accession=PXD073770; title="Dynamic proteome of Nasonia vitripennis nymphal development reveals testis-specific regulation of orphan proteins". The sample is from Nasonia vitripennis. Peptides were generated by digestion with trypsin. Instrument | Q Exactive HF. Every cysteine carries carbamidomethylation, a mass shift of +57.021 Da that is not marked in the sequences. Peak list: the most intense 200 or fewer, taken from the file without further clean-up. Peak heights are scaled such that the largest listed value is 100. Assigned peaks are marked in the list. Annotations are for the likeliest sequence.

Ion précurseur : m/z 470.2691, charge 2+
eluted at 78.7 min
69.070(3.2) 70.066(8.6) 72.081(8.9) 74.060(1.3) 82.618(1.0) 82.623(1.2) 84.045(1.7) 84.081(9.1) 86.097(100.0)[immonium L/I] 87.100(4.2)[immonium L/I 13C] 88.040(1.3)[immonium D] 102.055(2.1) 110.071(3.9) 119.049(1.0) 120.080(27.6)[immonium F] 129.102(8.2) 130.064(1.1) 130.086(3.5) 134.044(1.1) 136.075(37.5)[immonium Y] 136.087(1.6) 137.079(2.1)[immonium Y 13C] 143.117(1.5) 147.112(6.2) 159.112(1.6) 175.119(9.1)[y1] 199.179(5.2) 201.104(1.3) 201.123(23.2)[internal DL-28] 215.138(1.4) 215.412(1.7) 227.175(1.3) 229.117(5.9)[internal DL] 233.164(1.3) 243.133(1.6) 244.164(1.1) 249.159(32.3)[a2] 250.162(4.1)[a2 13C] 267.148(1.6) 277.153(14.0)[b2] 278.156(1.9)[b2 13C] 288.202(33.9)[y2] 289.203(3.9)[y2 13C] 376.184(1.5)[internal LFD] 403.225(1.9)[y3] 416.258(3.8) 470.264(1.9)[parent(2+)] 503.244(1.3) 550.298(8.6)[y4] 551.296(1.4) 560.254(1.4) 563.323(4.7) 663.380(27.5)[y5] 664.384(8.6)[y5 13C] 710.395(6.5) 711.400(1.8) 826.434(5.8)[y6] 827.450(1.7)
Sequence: IYLFDLR (99%)
Formula: C46H70N10O11 | Calculated mass: 938.5226 Da | Error: +1.2 ppm | Protein: Dynein axonemal assembly factor 10 (100116282, A0A7M7M702) | Order not shown by the fragments: none